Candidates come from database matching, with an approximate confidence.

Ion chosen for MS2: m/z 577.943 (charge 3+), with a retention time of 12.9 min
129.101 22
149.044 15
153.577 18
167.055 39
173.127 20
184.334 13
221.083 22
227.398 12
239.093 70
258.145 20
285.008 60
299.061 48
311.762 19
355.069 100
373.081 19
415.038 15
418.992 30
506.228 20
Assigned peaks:
b2+	258.145
b4+	506.228
Putative IDs:
  KETM[+15.9949]PAPSGSGAKEPTAG (confidence 60%)
Measured neutral mass: 1730.807 Da

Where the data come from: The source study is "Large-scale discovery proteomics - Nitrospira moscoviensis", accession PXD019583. The sample derives from Nitrospira moscoviensis. Sample details: run type: fraction series; strain: M-1; genome: NZ_CP011801.1; material: cells; medium: NOB mineral salts medium with nitrite; setting: membrane bioreactor, steady state; extract: soluble protein fraction, high pH reversed-phase fractionated; fraction: high pH fraction 2. Cleavage enzyme: trypsin. Instrument used: Q Exactive.